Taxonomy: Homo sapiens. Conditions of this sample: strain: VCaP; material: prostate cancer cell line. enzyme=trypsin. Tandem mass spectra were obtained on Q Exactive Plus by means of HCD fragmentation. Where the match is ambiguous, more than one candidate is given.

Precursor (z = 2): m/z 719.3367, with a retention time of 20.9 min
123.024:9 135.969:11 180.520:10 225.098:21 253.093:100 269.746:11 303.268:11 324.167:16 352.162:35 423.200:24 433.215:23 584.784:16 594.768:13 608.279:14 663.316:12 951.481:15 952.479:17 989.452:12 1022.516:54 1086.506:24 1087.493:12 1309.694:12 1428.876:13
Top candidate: (+27.99)-SHVAGQM(+15.99)LHGGGSR (35%)
Observed mass: 1436.659 Da
Peak annotations: [(433.22, "y5"), (1086.51, "y11"), (253.09, "b2 +(+27.99)-SH"), (352.16, "b3 +V"), (423.20, "b4 +A"), (608.28, "b6 +GQ"), (951.48, "y10-CH4SO"), (1022.52, "y11-CH4SO"), (584.78, "y12-NH3++"), (225.10, "a2"), (324.17, "a3"), (952.48, "y10-CH4SO isotope")]